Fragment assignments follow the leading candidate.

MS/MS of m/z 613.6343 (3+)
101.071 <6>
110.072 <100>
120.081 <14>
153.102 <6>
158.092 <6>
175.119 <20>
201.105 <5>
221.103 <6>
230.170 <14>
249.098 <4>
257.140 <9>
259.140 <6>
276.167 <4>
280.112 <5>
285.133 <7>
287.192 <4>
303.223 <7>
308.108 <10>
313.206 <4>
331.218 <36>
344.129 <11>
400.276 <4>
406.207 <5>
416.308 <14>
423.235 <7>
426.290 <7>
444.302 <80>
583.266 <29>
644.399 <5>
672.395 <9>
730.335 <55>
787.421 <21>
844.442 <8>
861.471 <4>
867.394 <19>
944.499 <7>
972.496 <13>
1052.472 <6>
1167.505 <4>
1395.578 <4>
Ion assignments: y1 +R (175.119), y2 +T (276.167), y3 +F (423.235), y4 +C[Carbamidomethyl] (583.266), y5 +F (730.335), y6 +H (867.394), y8 +GQ (1052.472), y9 +D (1167.505), b1 +[TMT6plex]-T (331.218), b2 +I (444.302), b4 +PM (672.395), b5 +D (787.421), b6 +G (844.442), b7 +Q (972.496), y1-NH3 (158.092), y2-NH3 (259.140), y3-NH3 (406.207), b2-H2O (426.290), a1 (303.223), a2 (416.308), a4 (644.399), int(HF-CO) (257.140), int(FC[Carbamidomethyl]-CO) (280.112), int(HF) (285.133), int(FC[Carbamidomethyl]) (308.108), int(PMD) (344.129), imm Q (101.071), imm H (110.072), imm F (120.081), tag ion (230.170)
Top hit: [TMT6plex]-TIPMDGQHFC[Carbamidomethyl]FTR
Confidence: very high, 99%
Modifications: a TMT 6/10/11-plex tag on the N-terminus and carbamidomethylation on C10; Molecular formula: C78[13C]4H124N21[15N]O22S2; Theoretical neutral mass: 1837.8807 Da; Precursor mass error: +0.2 ppm; Taxon: Homo sapiens

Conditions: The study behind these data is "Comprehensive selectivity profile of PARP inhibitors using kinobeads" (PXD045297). The sample was taken from Homo sapiens. Conditions of this sample: material: lysate mix of HEK293, K-562, HepG2 cells and placenta; method: kinobeads pull-down, TMT labelled. Digestion enzyme: trypsin.